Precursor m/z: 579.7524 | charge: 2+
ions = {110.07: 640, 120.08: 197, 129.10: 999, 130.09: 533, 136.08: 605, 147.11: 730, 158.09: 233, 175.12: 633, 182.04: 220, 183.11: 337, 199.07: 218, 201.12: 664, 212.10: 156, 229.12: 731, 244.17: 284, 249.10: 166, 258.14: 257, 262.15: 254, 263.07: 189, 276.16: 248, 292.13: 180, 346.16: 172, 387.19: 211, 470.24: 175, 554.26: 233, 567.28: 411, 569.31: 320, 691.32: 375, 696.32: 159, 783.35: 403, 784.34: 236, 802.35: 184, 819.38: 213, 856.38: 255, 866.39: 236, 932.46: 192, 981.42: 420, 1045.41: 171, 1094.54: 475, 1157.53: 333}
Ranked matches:
1) LDM[Oxidation]SEYQEK (prob. 0.99)
Molecular formula: C48H75N11O20S | Theoretical neutral mass: 1157.4911 Da | Error: -0.7 ppm | Organism: Spodoptera frugiperda | Measured neutral mass: 1157.490 Da
Peak annotations:
y1-H2O: 129.10
b2: 229.12
y1: 147.11
a2: 201.12
imm Y: 136.08
y1-NH3: 130.09
y8-CH4SO: 981.42
y4: 567.28
y6: 783.35
y2-H2O: 258.14
y2: 276.16
y7-CH4SO: 866.39
y3-NH3: 387.19
y8: 1045.41
y5: 696.32

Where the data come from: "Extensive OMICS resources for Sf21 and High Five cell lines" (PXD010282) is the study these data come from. Organisms in this study: Spodoptera frugiperda and Trichoplusia ni. The sample was digested using trypsin. Fragment peaks have been charge-reduced to 1+ wherever their charge could be determined.